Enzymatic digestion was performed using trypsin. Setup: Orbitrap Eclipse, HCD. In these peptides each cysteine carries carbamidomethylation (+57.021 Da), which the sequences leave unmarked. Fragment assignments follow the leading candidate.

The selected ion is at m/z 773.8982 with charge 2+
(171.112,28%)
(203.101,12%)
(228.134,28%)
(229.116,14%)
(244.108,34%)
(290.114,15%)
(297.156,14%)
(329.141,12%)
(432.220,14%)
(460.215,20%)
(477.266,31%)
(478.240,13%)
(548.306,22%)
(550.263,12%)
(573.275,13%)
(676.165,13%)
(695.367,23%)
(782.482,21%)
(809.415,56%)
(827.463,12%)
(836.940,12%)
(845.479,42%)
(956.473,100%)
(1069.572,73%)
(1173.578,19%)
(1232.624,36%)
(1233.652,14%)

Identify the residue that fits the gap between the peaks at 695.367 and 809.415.
The peaks are 114.048 apart, matching asparagine (N) with residue mass 114.043.

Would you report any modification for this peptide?
No reportable modification.

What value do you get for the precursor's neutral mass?
First m/z − 1.00728, then × 2: 1545.782 Da.

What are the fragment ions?
y5+ (477.27) | y6+ +A (548.31) | y7+ +F (695.37) | y8+ +N (809.42) | y9+ +F (956.47) | y10+ +L (1069.57) | y11+ +Y (1232.62) | b2+ +GL (171.11) | b3+ +G (228.13) | b4-H2O+ (297.16) | b5-H2O+ (460.22)

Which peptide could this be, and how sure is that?
1. GLGSYLFNFASAATK (prob. 99%)

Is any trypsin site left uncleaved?
Missed sites: 0.

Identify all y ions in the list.
y5, y6, y7, y8, y9, y10 and y11.

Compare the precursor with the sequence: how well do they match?
Computed m/z 773.8986, giving -0.6 ppm error.

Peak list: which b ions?
b2 and b3.